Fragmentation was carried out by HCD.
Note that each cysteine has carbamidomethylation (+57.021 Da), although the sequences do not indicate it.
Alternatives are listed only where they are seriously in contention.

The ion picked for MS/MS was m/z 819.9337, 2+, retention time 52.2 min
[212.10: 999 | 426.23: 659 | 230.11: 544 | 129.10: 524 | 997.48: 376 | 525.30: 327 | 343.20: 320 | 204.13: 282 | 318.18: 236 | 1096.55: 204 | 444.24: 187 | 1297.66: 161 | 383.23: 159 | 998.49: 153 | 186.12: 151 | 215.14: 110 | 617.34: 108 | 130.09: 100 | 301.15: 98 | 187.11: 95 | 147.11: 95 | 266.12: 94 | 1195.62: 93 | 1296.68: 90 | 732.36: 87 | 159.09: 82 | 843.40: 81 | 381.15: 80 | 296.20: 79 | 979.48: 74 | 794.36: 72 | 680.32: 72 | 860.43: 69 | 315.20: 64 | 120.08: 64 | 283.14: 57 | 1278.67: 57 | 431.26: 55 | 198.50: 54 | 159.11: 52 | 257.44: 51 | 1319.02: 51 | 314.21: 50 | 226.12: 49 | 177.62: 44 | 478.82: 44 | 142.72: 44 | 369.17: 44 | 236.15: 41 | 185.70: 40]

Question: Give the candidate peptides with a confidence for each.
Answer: {"[Carbamyl]-SVLTVVHQDWLNGK": 0.99}

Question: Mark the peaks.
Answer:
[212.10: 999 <b2-H2O> | 426.23: 659 <b4-H2O> | 230.11: 544 <b2> | 129.10: 524 <y1-H2O> | 997.48: 376 <y8> | 525.30: 327 <b5-H2O> | 343.20: 320 <b3> | 204.13: 282 <y2> | 318.18: 236 <y3> | 1096.55: 204 <y9> | 444.24: 187 <b4> | 1297.66: 161 <unknown> | 383.23: 159 <unknown> | 998.49: 153 <unknown> | 186.12: 151 <y2-H2O> | 215.14: 110 <LT internal> | 617.34: 108 <y5> | 130.09: 100 <y1-NH3> | 301.15: 98 <y3-NH3> | 187.11: 95 <y2-NH3> | 147.11: 95 <y1> | 266.12: 94 <HQ internal> | 1195.62: 93 <y10> | 1296.68: 90 <y11> | 732.36: 87 <y6> | 159.09: 82 <immonium W> | 843.40: 81 <y7-NH3> | 381.15: 80 <HQD internal> | 296.20: 79 <VLT-H2O internal> | 979.48: 74 <y8-H2O> | 794.36: 72 <unknown> | 680.32: 72 <unknown> | 860.43: 69 <y7> | 315.20: 64 <a3> | 120.08: 64 <unknown> | 283.14: 57 <unknown> | 1278.67: 57 <y11-H2O> | 431.26: 55 <y4> | 198.50: 54 <unknown> | 159.11: 52 <unknown> | 257.44: 51 <unknown> | 1319.02: 51 <unknown> | 314.21: 50 <VLT internal> | 226.12: 49 <unknown> | 177.62: 44 <unknown> | 478.82: 44 <unknown> | 142.72: 44 <unknown> | 369.17: 44 <unknown> | 236.15: 41 <unknown> | 185.70: 40 <unknown>]

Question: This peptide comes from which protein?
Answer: Immunoglobulin heavy constant gamma 2 (IGHG2, P01859), residues 183 to 196.

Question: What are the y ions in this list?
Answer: y1, y2, y3, y4, y5, y6, y7, y8, y9, y10 and y11.

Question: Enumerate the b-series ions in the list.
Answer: b2, b3 and b4.